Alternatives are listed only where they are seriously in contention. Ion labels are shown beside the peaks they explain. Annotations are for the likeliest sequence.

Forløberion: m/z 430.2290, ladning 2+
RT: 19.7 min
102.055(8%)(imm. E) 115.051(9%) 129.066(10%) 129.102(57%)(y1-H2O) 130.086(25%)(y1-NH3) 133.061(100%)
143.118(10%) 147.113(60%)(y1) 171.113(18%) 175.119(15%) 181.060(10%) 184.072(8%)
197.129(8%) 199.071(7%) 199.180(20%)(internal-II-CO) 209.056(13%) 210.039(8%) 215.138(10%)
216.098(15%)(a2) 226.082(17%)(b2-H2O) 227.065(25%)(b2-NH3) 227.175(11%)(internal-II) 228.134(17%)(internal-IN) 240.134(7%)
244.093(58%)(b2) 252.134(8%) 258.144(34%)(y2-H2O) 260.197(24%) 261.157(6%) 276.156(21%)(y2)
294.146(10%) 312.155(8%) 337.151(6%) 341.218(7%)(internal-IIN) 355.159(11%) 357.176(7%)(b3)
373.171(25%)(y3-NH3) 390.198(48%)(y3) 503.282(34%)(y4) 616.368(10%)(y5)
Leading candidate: DQIINEK (0.99)
Modifications: none
Intensity explained: 62%
Cleavages seen: 5 of 6
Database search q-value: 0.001
Measured neutral mass: 858.443 Da

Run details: Organism(s): Drosophila melanogaster. The digestion used trypsin. Run on Q Exactive, fragmented with HCD.